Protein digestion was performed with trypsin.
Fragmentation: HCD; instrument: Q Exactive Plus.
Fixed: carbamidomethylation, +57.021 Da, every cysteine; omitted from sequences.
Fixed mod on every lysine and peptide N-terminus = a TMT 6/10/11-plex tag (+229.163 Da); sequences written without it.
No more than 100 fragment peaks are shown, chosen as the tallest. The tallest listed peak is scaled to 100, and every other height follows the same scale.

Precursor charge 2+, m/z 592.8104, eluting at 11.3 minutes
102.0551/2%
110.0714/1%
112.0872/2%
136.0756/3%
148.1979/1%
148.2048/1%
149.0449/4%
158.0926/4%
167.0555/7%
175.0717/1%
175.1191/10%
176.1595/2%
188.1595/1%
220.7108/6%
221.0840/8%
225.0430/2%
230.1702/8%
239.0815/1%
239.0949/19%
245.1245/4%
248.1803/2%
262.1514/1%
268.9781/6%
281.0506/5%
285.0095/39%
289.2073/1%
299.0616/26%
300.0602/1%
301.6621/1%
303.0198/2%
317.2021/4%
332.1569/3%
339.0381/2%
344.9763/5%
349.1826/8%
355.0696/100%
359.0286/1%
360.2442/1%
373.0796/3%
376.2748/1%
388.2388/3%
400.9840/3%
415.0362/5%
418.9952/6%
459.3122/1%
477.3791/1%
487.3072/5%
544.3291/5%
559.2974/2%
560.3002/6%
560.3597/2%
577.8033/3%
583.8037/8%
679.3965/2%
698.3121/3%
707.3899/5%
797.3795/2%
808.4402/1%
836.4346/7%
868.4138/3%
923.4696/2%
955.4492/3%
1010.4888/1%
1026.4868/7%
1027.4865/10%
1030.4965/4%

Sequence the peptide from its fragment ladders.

For the precursor at m/z 592.8104 in charge state 2+, the neutral mass is 1183.606 Da.

y series, read from the C-terminus, starting from water plus a proton (19.018):
y1 175.1191: +156.1013 = R
y2 262.1514: +87.0323 = S
y3 349.1826: +87.0312 = S
y(n) 698.3121: +349.1295 = tentatively W + Y, order unknown
y(n) 797.3795: +99.0674 = V
y(n) 868.4138: +71.0343 = A
Last y ion to MH+: 316.20 = S with the terminal +229.16

Start at 1.007 (a proton) and follow the b series from the N-terminus:
b1 317.2021: +316.1948 = S with the terminal +229.16
b2 388.2388: +71.0367 = A
b3 487.3072: +99.0684 = V
b4 544.3291: +57.0219 = G
b5 707.3899: +163.0608 = Y
b6 836.4346: +129.0447 = E
b7 923.4696: +87.0350 = S
b8 1010.4888: +87.0192 = S
From the final b ion to the whole peptide (MH+ minus water): 156.11 = R

The matched sequence, SAVGYESSR, has a theoretical mass of 1183.604 Da.

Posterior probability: 0.99
Marked peaks: immonium E = 102.0551 | immonium R-NH3 = 112.0872 | immonium Y = 136.0756 | y1-NH3+ = 158.0926 | y1+ = 175.1191 | tag ion = 230.1702 | y2-NH3+ = 245.1245 | y2+ = 262.1514 | a1+ = 289.2073 | b1+ = 317.2021 | y3-NH3+ = 332.1569 | y3+ = 349.1826 | a2+ = 360.2442 | b2+ = 388.2388 | a3+ = 459.3122 | b3+ = 487.3072 | b4+ = 544.3291 | precursor-H2O++ = 583.8037 | a5+ = 679.3965 | y6+ = 698.3121 | b5+ = 707.3899 | y7+ = 797.3795 | a6+ = 808.4402 | b6+ = 836.4346 | y8+ = 868.4138 | b7+ = 923.4696 | b8+ = 1010.4888